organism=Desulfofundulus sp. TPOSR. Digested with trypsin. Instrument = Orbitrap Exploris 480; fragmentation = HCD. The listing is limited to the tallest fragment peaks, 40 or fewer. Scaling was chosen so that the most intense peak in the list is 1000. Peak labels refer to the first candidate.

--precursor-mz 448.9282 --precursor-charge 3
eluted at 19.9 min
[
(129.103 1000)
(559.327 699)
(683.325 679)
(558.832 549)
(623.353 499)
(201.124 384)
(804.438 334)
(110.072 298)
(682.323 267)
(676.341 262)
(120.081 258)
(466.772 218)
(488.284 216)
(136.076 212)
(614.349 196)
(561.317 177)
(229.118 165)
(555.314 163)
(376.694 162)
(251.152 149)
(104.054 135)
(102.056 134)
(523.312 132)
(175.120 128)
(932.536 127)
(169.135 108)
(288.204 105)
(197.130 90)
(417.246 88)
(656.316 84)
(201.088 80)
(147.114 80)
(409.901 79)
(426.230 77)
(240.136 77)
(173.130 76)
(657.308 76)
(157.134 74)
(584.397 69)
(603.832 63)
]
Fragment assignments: 175.120 -> y1, 561.317 -> y4, 676.341 -> y5, 804.438 -> y6, 932.536 -> y7, 466.772 -> y7^2+, 523.312 -> y8^2+, 558.832 -> y9^2+, 623.353 -> y10^2+, 229.118 -> b2, 614.349 -> y10-H2O^2+, 201.124 -> a2, 102.056 -> E immonium
Peptide candidates:
  VEALKKDLWSR, 99%
PTMs: none | Chemical formula: C61H101N17O17 | Error: +4.9 ppm | Cleavages seen: 8 of 10 | Source protein: Dissimilatory sulfite reductase beta subunit (SAMN02745219_00873, A0A1M6DA33) | Precursor neutral mass: 1343.763 Da